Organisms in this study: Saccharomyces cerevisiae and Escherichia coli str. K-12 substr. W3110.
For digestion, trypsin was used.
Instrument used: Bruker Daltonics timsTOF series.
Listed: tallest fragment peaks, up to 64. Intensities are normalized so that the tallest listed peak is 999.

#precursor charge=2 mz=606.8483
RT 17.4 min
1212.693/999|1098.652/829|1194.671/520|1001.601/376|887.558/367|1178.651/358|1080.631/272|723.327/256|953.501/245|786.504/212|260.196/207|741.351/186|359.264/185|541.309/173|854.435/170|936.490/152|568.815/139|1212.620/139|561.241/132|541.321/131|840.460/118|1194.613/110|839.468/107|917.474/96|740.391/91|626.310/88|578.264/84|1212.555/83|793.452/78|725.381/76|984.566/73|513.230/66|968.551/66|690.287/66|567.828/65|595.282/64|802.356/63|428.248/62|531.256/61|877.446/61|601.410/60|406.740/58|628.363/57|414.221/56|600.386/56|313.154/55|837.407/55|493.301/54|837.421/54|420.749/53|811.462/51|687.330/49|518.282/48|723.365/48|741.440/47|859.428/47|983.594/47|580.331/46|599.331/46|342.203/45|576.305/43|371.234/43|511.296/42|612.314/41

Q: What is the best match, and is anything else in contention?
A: NPNTGKEIVIK
Certainty: confident

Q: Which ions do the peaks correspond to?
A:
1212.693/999 parent|1098.652/829 y10|1194.671/520 ?|1001.601/376 y9|887.558/367 y8|1178.651/358 ?|1080.631/272 y10-H2O|723.327/256 ?|953.501/245 b9|786.504/212 y7|260.196/207 y2|741.351/186 b7|359.264/185 y3|541.309/173 ?|854.435/170 b8|936.490/152 b9-NH3|568.815/139 ?|1212.620/139 ?|561.241/132 ?|541.321/131 y10-NH3^2|840.460/118 ?|1194.613/110 ?|839.468/107 ?|917.474/96 ?|740.391/91 ?|626.310/88 ?|578.264/84 ?|1212.555/83 ?|793.452/78 ?|725.381/76 ?|984.566/73 y9-NH3|513.230/66 ?|968.551/66 ?|690.287/66 ?|567.828/65 ?|595.282/64 b6-NH3|802.356/63 ?|428.248/62 int GKEI|531.256/61 ?|877.446/61 ?|601.410/60 ?|406.740/58 ?|628.363/57 ?|414.221/56 ?|600.386/56 ?|313.154/55 ?|837.407/55 b8-NH3|493.301/54 ?|837.421/54 ?|420.749/53 ?|811.462/51 ?|687.330/49 ?|518.282/48 ?|723.365/48 ?|741.440/47 ?|859.428/47 ?|983.594/47 y9-H2O|580.331/46 ?|599.331/46 ?|342.203/45 int EIV|576.305/43 ?|371.234/43 ?|511.296/42 ?|612.314/41 b6

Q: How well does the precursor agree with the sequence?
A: The calculated value is m/z 606.8510, and the resulting error is -4.4 ppm.